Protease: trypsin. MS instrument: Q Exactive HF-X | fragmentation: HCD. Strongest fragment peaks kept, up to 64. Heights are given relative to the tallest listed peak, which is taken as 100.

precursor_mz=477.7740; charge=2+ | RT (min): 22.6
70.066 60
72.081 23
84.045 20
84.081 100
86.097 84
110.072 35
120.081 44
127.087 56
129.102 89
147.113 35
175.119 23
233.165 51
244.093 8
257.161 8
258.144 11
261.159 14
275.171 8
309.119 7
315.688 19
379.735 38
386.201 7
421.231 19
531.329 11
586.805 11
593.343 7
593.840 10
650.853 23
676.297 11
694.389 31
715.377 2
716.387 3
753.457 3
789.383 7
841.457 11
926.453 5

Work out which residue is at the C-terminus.
K, that is, lysine.

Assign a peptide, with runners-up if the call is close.
LFYKQQK
Probability correct: 0.99

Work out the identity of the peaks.
Q-17 immonium (84.045) | K-17 immonium (84.081) | L/I immonium (86.097) | F immonium (120.081) | y1-18 (129.102) | y1 (147.113) | a2 (233.165) | y2-18 (257.161) | y2-17 (258.144) | b2 (261.159) | y2 (275.171) | y3-17 (386.201) | y6(2+) (421.231) | y4 (531.329) | y5 (694.389) | y6 (841.457)

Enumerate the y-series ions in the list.
y1, y2, y4, y5 and y6.

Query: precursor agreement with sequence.
The calculated m/z is 477.7740, so the error is 0.0 ppm.

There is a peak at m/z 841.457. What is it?
You are looking at y6 at m/z 841.457, which corresponds to the last 6 residues (FYKQQK), charge 1+.